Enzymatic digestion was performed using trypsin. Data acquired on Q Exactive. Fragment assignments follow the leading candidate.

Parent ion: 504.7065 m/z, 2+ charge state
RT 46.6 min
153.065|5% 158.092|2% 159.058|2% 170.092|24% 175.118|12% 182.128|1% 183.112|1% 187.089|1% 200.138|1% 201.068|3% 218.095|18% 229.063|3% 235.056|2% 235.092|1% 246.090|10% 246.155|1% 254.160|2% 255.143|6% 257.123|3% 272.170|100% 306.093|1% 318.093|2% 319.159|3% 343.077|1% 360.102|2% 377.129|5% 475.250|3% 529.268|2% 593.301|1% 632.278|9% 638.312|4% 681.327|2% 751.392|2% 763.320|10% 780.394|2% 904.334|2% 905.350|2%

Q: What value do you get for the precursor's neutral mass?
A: Mass (neutral) 1007.398 Da, computed as (m/z − 1.00728) × 2.

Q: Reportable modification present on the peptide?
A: No reportable modification.

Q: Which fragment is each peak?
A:
| m/z | ion |
|---|---|
| 175.118 | y1 +R |
| 272.170 | y2 +P |
| 529.268 | y5 +AAD |
| 632.278 | y6 +C |
| 763.320 | y7 +M |
| 246.090 | b2 +NM |
| 377.129 | b3 +M |
| 158.092 | y1-NH3 |
| 254.160 | y2-H2O |
| 255.143 | y2-NH3 |
| 229.063 | b2-NH3 |
| 360.102 | b3-NH3 |
| 218.095 | a2 |
| 235.056 | internal-MC |
| 306.093 | internal-MCA |

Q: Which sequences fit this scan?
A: NMMCAADPR, probability 0.99

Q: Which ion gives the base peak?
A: m/z 272.170: y2, the last 2 residues (PR), charge 1+.

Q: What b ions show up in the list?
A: b2 and b3.

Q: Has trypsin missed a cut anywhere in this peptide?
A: There are none.

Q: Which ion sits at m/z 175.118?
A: The peak at m/z 175.118 belongs to y1, i.e. the last residue (R), charge 1+.